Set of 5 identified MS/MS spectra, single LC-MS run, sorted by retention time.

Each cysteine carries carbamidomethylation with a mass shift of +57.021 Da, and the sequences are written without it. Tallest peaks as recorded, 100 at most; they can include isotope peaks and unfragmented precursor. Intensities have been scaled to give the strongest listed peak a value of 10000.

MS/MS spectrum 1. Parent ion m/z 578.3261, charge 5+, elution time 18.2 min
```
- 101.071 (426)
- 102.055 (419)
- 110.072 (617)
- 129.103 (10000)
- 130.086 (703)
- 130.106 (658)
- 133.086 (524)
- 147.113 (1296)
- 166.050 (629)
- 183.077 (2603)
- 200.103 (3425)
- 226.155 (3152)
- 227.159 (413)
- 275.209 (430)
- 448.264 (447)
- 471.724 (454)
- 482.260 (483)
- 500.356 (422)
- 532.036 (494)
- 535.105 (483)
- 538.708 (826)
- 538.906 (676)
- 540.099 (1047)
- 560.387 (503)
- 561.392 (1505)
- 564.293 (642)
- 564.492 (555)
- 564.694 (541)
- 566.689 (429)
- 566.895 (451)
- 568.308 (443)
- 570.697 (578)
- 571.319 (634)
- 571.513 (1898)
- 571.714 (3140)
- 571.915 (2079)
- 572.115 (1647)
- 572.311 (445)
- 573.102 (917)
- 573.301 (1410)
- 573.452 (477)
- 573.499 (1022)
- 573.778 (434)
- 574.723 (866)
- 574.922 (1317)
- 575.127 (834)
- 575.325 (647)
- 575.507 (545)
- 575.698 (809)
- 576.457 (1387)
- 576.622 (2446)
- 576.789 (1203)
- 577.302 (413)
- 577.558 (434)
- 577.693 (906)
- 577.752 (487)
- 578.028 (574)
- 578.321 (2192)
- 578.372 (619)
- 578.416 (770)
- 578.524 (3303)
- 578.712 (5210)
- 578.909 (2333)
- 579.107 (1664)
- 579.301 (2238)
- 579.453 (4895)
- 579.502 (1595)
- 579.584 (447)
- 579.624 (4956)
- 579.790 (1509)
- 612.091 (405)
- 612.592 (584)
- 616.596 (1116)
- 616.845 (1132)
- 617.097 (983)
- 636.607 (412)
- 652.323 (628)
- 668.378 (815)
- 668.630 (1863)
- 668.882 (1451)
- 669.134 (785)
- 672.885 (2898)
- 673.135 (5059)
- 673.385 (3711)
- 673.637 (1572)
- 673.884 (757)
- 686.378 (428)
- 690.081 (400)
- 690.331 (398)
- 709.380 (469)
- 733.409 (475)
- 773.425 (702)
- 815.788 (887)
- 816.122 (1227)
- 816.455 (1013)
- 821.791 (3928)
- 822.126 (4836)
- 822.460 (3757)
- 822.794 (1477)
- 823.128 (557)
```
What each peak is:
ion	m/z
y1 +K	147.113
y2 +K	275.209
y4 +PK	500.356
y12++	733.409
y20+++	821.791
b2 +AQ	200.103
y1-H2O	129.103
y1-NH3	130.086
b2-NH3	183.077
prec-H2O^5	574.723
prec-NH3^5	574.922
Q immonium	101.071
E immonium	102.055
H immonium	110.072
y1-H2O isotope	130.106
prec-NH3^5 isotope	575.127
prec-NH3^5 2nd isotope	575.325
y20+++ isotope	822.126
y20+++ 2nd isotope	822.460
y20+++ 3rd isotope	822.794
Sequence: AQPKPLKHEQKHTLQQHQETPKKK (90%)
Modified residues: none
Protein match: FMR1-interacting protein NUFIP2 (NUFIP2, Q7Z417)
Measured neutral mass: 2886.594 Da

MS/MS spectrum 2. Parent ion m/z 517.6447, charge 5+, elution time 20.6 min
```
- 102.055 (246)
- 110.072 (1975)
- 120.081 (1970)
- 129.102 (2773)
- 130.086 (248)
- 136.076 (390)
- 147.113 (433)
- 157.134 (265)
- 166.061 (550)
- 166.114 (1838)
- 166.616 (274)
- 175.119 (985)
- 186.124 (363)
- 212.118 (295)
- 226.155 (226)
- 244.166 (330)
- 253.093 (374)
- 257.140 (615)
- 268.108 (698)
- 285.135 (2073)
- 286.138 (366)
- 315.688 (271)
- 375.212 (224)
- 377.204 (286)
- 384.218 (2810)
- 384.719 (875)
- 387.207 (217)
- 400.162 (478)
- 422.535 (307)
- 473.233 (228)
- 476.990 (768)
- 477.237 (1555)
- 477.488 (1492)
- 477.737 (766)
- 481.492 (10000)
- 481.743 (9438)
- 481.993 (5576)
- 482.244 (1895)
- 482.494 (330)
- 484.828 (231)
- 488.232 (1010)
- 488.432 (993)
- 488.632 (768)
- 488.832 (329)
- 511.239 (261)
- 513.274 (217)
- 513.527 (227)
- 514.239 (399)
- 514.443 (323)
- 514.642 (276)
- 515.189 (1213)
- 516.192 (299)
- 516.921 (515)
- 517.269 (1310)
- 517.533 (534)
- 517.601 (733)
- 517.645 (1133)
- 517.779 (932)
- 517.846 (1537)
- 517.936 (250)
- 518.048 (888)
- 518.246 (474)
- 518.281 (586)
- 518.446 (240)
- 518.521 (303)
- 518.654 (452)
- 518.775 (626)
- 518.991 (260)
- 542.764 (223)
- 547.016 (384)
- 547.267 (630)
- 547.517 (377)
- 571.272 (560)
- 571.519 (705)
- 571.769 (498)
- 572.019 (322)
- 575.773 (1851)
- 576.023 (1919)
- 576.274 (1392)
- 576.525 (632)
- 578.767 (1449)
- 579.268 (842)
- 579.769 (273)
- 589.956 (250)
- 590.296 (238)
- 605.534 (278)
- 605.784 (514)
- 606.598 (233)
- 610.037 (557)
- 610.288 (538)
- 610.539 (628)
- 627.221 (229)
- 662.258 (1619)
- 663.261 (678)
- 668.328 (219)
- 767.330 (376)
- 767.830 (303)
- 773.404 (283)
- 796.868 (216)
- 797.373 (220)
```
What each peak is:
ion	m/z
y1 +R	175.119
y2++ +R	166.114
y5++ +AID	315.688
y6++ +H	384.218
y19^5	488.232
b2 +FH	285.135
b3 +D	400.162
b5 +FD	662.258
b14+++	606.598
y6-H2O++	375.212
a2	257.140
prec-NH3^5	514.239
prec^5	517.645
internal HDFD	515.189
H immonium	110.072
F immonium	120.081
Y immonium	136.076
y2++ isotope	166.616
b2 isotope	286.138
y6++ isotope	384.719
y19^5 isotope	488.432
y19^5 2nd isotope	488.632
y19^5 3rd isotope	488.832
prec-NH3^5 isotope	514.443
prec-NH3^5 2nd isotope	514.642
internal HDFD isotope	516.192
prec^5 isotope	517.846
prec^5 2nd isotope	518.048
prec^5 3rd isotope	518.246
b5 isotope	663.261
Sequence: FHDFDHRDRGQYQDHAIDRR (90%)
Modified residues: none
Protein match: Scaffold attachment factor B2 (SAFB2, Q14151)
Measured neutral mass: 2583.187 Da

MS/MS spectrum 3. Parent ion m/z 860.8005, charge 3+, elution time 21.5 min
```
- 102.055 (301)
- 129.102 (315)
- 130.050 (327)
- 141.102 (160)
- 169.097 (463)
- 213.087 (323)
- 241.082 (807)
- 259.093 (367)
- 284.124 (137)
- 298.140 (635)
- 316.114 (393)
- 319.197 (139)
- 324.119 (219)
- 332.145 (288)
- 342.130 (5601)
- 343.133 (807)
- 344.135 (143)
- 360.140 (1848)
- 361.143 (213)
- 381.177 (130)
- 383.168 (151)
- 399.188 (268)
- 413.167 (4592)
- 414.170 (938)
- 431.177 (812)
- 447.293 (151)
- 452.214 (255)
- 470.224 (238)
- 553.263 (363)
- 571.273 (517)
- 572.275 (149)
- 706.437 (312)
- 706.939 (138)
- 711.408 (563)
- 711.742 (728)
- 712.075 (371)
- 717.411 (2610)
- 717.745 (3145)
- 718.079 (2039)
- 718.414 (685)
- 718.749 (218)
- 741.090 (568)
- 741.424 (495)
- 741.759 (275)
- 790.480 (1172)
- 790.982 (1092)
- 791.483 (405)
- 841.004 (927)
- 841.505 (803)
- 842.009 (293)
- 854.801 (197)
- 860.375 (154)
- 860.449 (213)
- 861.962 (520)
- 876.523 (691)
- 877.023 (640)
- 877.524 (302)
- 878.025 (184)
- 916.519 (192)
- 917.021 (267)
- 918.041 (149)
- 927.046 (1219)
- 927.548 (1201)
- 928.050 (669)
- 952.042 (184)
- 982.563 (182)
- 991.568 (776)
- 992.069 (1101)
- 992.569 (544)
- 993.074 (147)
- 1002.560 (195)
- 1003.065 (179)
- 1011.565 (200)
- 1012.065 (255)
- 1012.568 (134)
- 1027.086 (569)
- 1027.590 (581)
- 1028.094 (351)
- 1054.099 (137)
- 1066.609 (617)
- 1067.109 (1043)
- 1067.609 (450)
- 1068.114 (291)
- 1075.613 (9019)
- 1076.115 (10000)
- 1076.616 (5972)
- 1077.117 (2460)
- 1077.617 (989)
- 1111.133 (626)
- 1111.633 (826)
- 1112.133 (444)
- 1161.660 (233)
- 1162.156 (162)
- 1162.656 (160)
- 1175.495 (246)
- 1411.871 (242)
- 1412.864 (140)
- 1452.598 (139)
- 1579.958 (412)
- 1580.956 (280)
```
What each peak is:
ion	m/z
y3 +ATK	319.197
y4 +K	447.293
y13	1411.871
y13++	706.437
y15 +PA	1579.958
y15++	790.480
y16++ +T	841.004
y17++ +A	876.523
y18++ +T	927.046
y19++ +E	991.568
y20++ +A	1027.086
y21++ +P	1075.613
y22++ +A	1111.133
y22+++	741.090
y23++ +T	1161.660
b1 +[Acetyl]-S	130.050
b2 +E	259.093
b3 +T	360.140
b4 +A	431.177
y1-H2O	129.102
y18-H2O++	918.041
y19-H2O++	982.563
y21-H2O++	1066.609
y21-NH3++	1067.109
b2-H2O	241.082
b3-H2O	342.130
b4-H2O	413.167
a1	102.055
a3	332.145
prec-H2O+++	854.801
internal AP-CO	141.102
internal AP	169.097
internal PAE	298.140
internal ETAP	399.188
internal PAETA	470.224
internal PAETAT	571.273
b3-H2O isotope	343.133
b3-H2O 2nd isotope	344.135
b3 isotope	361.143
b4-H2O isotope	414.170
internal PAETAT isotope	572.275
y13++ isotope	706.939
y22+++ isotope	741.424
y22+++ 2nd isotope	741.759
y15++ isotope	790.982
y15++ 2nd isotope	791.483
y16++ isotope	841.505
y16++ 2nd isotope	842.009
y17++ isotope	877.023
y17++ 2nd isotope	877.524
y17++ 3rd isotope	878.025
y18++ isotope	927.548
y18++ 2nd isotope	928.050
y19++ isotope	992.069
y19++ 2nd isotope	992.569
y19++ 3rd isotope	993.074
y20++ isotope	1027.590
y20++ 2nd isotope	1028.094
y21-NH3++ isotope	1067.609
y21-NH3++ 2nd isotope	1068.114
y21++ isotope	1076.115
y21++ 2nd isotope	1076.616
y21++ 3rd isotope	1077.117
y22++ isotope	1111.633
y22++ 2nd isotope	1112.133
y23++ isotope	1162.156
y23++ 2nd isotope	1162.656
y13 isotope	1412.864
y15 isotope	1580.956
Sequence: [Acetyl]-SETAPAETATPAPVEKSPAKKKATK (99%)
Modified residues: acetylation on the N-terminus
Protein match: Histone H1.5 (H1-5, P16401)
Measured neutral mass: 2579.380 Da

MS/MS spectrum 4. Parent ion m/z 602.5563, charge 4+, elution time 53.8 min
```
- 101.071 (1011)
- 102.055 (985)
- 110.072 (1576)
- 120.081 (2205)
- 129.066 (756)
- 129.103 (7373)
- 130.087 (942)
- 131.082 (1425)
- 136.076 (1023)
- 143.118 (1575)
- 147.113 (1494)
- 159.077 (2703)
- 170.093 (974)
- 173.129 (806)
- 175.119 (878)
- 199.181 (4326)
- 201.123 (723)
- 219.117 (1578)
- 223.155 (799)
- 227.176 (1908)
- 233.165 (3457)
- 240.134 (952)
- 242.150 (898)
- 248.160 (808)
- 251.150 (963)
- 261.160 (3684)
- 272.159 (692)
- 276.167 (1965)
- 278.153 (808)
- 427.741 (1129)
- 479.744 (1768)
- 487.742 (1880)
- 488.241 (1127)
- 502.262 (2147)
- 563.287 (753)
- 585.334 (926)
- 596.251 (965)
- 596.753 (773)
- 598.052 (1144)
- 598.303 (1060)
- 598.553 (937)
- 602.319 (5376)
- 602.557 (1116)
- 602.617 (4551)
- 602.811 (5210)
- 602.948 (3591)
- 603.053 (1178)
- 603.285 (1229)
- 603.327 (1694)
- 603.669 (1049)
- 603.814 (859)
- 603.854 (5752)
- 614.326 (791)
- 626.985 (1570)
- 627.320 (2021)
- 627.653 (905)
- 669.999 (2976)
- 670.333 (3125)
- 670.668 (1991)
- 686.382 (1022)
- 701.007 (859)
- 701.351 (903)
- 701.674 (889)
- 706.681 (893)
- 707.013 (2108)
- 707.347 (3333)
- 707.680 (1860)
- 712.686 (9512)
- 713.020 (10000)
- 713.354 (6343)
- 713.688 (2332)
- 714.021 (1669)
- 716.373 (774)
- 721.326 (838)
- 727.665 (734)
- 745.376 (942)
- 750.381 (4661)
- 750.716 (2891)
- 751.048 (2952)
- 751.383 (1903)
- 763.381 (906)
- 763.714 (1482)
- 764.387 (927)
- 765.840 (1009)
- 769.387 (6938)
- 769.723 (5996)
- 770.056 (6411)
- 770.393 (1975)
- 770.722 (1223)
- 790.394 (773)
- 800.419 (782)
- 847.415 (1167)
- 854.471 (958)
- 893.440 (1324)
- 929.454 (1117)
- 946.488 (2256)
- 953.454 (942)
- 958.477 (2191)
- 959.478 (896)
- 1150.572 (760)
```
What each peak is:
ion	m/z
y1 +K	147.113
y2 +M	278.153
y7	893.440
y9 +EK	1150.572
y15+++	626.985
y16+++ +E	669.999
y17+++ +Q	712.686
y18+++ +I	750.381
y19+++ +G	769.387
b2 +TG	159.077
b3 +I	272.159
y1-H2O	129.103
y1-NH3	130.087
y8-H2O++	502.262
a2	131.082
prec-H2O++++	598.052
prec-NH3++++	598.303
prec++++	602.557
Q immonium	101.071
E immonium	102.055
prec-NH3++++ isotope	598.553
y15+++ isotope	627.320
y15+++ 2nd isotope	627.653
y16+++ isotope	670.333
y16+++ 2nd isotope	670.668
y17+++ isotope	713.020
y17+++ 2nd isotope	713.354
y17+++ 3rd isotope	713.688
y18+++ isotope	750.716
y18+++ 2nd isotope	751.048
y18+++ 3rd isotope	751.383
y19+++ isotope	769.723
y19+++ 2nd isotope	770.056
y19+++ 3rd isotope	770.393
Sequence: TGIQEMREALQEKEEQKTMK (99%)
Modified residues: none
Protein match: Splicing factor 3B subunit 2 (SF3B2, Q13435)
Measured neutral mass: 2406.196 Da

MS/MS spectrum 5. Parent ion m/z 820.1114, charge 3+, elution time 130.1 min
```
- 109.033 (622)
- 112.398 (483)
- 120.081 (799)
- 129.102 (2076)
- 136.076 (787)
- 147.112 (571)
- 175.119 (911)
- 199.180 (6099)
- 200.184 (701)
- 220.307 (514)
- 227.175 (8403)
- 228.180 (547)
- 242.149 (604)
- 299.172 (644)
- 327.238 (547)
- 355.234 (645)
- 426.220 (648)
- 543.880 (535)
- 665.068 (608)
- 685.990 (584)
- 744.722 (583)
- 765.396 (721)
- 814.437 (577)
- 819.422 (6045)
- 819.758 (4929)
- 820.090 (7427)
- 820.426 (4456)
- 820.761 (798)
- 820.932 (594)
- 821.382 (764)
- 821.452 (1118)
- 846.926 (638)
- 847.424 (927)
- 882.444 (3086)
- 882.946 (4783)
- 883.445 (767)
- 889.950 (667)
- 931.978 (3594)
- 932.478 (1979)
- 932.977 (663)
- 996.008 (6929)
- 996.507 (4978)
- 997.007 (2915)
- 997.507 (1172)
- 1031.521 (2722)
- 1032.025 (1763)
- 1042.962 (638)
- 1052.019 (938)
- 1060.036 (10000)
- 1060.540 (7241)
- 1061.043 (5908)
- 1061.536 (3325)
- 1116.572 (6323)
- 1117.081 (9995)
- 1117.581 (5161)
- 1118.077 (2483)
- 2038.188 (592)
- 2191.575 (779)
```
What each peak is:
ion	m/z
y1 +R	175.119
y4 +GGH	426.220
y14++	765.396
y15++ +Y	846.926
y16++ +A	882.444
y17++ +V	931.978
y19++ +GA	996.008
y20++ +A	1031.521
y21++ +G	1060.036
y22++ +L	1116.572
y22+++	744.722
b2 +LL	227.175
a2	199.180
prec-NH3+++	814.437
internal LGA	242.149
internal LGAG	299.172
internal LLGA	355.234
F immonium	120.081
Y immonium	136.076
a2 isotope	200.184
b2 isotope	228.180
y15++ isotope	847.424
y16++ isotope	882.946
y16++ 2nd isotope	883.445
y17++ isotope	932.478
y17++ 2nd isotope	932.977
y19++ isotope	996.507
y19++ 2nd isotope	997.007
y19++ 3rd isotope	997.507
y20++ isotope	1032.025
y21++ isotope	1060.540
y21++ 2nd isotope	1061.043
y21++ 3rd isotope	1061.536
y22++ isotope	1117.081
y22++ 2nd isotope	1117.581
y22++ 3rd isotope	1118.077
Sequence: LLLGAGAVAYGVRESVFTVEGGHR (90%)
Modified residues: none
Protein match: Prohibitin-2 (PHB2, Q99623)
Measured neutral mass: 2457.312 Da

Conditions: Species sampled: Homo sapiens. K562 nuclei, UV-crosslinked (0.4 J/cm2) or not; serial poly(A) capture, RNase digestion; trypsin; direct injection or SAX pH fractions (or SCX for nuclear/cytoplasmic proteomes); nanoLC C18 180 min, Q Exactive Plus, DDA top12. Sample details: strain: K562; material: nuclear fraction; extract: total protein; method: nanoLC-MS/MS Q Exactive Plus, data-dependent; fraction: unfractionated. Enzyme: trypsin. Frag. method: HCD.